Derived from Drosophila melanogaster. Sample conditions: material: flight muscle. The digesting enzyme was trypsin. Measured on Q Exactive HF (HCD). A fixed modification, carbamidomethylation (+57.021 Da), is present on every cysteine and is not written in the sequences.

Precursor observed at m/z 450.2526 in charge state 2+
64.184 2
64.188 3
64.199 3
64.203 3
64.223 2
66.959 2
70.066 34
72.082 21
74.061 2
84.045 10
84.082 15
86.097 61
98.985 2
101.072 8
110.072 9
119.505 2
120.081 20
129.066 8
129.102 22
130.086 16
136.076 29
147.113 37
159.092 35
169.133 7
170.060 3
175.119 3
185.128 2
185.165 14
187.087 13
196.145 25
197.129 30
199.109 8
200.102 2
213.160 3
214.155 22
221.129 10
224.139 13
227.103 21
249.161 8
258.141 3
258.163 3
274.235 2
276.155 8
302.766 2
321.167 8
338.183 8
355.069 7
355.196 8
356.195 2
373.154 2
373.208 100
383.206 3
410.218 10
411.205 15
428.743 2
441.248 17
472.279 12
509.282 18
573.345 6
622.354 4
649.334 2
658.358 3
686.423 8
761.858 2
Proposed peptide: QIWVPEK
How sure: 0.99
Precursor mass error: -0.7 ppm; Matched intensity: 69%; Backbone bonds with an ion: 5 of 6; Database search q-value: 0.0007; Protein: IP17715p (Dmel\CG15615, A1ZAJ7); Residues: 208-214
Annotated peaks: 147.113 -> y1 | 276.155 -> y2 | 373.208 -> y3 | 472.279 -> y4 | 658.358 -> y5 | 129.102 -> y1-H2O | 130.086 -> y1-NH3 | 355.196 -> y3-H2O | 321.167 -> y5-NH3^2 | 224.139 -> b2-H2O | 410.218 -> b3-H2O | 411.205 -> b3-NH3 | 101.072 -> a1 | 214.155 -> a2 | 441.248 -> precursor-H2O^2 | 169.133 -> internal VP-CO | 197.129 -> internal VP | 199.109 -> internal PE-CO | 227.103 -> internal PE | 383.206 -> internal WVP | 70.066 -> immonium P | 72.082 -> immonium V | 84.045 -> immonium E-H2O | 84.082 -> immonium K-NH3 | 86.097 -> immonium L/I | 159.092 -> immonium W